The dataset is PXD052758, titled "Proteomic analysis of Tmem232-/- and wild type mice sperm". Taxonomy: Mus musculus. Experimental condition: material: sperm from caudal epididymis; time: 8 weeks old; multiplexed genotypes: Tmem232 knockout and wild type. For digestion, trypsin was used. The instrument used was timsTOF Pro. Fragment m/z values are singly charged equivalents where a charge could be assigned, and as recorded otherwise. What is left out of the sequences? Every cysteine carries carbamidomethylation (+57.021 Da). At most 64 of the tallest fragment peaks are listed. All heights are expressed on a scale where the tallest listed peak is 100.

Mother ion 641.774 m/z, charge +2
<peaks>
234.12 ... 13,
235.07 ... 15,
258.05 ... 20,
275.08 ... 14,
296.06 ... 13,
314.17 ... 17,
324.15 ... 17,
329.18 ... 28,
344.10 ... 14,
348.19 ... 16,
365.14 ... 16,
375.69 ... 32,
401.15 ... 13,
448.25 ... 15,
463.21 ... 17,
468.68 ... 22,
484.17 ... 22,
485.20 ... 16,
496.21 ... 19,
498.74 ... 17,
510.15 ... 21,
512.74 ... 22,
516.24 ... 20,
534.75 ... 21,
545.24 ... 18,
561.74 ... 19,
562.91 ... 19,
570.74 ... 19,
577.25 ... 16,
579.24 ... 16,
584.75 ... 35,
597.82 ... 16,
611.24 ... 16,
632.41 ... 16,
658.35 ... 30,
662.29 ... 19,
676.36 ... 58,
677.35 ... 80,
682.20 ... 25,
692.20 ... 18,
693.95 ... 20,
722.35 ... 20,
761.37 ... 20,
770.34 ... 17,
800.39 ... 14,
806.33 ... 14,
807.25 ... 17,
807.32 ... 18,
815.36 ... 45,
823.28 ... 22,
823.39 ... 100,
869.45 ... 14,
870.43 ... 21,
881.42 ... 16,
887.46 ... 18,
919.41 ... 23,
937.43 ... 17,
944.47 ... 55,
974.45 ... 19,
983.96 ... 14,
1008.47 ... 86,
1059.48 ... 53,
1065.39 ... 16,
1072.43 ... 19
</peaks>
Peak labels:
258.05 b2-NH3
275.08 b2
314.17 int IEA
329.18 y3-H2O
584.75 y10 2+
658.35 y6-H2O
676.36 y6
823.28 b7
823.39 y7
944.47 y9-CH4SO
1008.47 y9
1065.39 b9
1072.43 b10-CH4SO
Ranking:
1. NCGQM[Oxidation]SEIEAK [0.99]
Chemical formula: C49H83N15O21S2 | Theoretical neutral mass: 1281.5329 Da | Matched intensity: 33% | Protein: Talin-1 (Tln1, P26039)